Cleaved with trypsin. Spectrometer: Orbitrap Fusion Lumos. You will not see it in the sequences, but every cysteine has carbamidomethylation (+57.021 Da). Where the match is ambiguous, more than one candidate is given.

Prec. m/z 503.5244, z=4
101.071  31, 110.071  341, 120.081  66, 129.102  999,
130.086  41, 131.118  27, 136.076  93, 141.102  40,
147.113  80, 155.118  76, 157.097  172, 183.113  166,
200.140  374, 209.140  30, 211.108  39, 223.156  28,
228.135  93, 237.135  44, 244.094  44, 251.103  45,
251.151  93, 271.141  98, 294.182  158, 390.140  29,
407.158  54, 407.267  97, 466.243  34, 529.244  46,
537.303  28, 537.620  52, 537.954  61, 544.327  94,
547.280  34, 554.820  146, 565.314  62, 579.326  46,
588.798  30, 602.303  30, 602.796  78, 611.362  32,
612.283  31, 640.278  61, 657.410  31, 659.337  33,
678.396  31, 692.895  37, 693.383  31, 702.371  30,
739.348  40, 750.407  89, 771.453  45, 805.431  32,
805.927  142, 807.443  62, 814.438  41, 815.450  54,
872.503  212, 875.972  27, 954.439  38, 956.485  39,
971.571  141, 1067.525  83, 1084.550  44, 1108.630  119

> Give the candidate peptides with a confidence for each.
GVNLQDYLHVTNIHLFK
Confidence in the match: 99%
Also possible: none

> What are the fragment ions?
imm(Q) 101.07 | imm(H) 110.07 | imm(F) 120.08 | a2 129.10 | y1-NH3 130.09 | imm(Y) 136.08 | y1 147.11 | b2 157.10 | internal NL-CO 200.14 | internal HV-CO 209.14 | internal LH-CO 223.16 | internal NL 228.14 | internal HV 237.14 | internal QD 244.09 | internal LH 251.15 | b3 271.14 | y2 294.18 | internal QDY 407.16 | y3 407.27 | internal TNIH 466.24 | internal DYLH 529.24 | y4 544.33 | y9(2+) 554.82 | y10(2+) 611.36 | y5 657.41 | y11(2+) 692.90 | y12(2+) 750.41 | y6 771.45 | y13-H2O(2+) 805.43 | y13-NH3(2+) 805.93 | y13(2+) 814.44 | y7 872.50 | y8 971.57 | y9 1108.63

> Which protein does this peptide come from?
Coagulation factor XIII A chain (F13A1, A0A6J2DP54), residues 39 to 55.

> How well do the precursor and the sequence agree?
Since the calculated m/z is 503.5245, the error works out to -0.1 ppm.